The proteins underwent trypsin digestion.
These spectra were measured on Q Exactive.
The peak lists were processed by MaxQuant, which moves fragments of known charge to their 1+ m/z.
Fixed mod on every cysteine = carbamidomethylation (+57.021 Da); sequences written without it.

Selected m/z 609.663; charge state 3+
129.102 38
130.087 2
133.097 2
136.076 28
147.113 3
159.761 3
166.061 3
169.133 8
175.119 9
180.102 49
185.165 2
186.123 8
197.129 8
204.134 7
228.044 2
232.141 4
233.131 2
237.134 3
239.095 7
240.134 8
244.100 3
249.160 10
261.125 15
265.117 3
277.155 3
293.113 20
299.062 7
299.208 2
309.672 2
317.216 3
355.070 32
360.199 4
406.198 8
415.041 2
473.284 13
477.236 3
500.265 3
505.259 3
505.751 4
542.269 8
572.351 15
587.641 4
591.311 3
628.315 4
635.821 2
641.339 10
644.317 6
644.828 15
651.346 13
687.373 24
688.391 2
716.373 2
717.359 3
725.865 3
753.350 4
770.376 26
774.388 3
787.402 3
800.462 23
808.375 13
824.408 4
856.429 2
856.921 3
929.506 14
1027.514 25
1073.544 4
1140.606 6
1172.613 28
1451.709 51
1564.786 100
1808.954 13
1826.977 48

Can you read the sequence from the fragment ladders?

A precursor at m/z 609.663 with charge 3+ means a neutral mass of 1825.967 Da.

From a start of water plus a proton (19.018), the y ions read from the C-terminal end:
y1 175.119: +156.101 = R
y2 232.141: +57.022 = G
y3 360.199: +128.058 = Q
y4 473.284: +113.085 = L/I
y5 572.351: +99.067 = V
y6 687.373: +115.022 = D
y7 800.462: +113.089 = L/I
y8 929.506: +129.044 = E
The last y ion falls 897.47 short of MH+, which corresponds to unidentified residues

From a start of one proton (1.007), the b ions read from the N-terminal end:
b(n) 542.269: +541.262 = unidentified residues
b(n) 641.339: +99.070 = V
b(n) 770.376: +129.037 = E
b(n) 1027.514: +257.138 = maybe E + K, or R + T; order not shown
b(n) 1140.606: +113.092 = L/I

The complement of y 929.506 lies 128.10 from b 770.376: K

Result: [gap 541.262]VEKELDVLQGR, incomplete where a mass is shown. Each L may be isoleucine.

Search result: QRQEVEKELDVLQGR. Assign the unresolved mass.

- QRQE: calculated 541.261, observed 541.262
Peptide mass: 1825.965 Da (calculated).

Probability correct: 99%
Annotated peaks:
prec: 1826.977
b6: 770.376
b8: 1027.514
y6: 687.373
y7: 800.462
y5: 572.351
y8: 929.506
y4: 473.284
b5: 641.339
y1: 175.119
b4: 542.269
b9: 1140.606
b8-NH3^2+: 505.751
y2: 232.141
y3: 360.199
b6-NH3: 753.350
b10^2+: 628.315
b8-H2O^2+: 505.259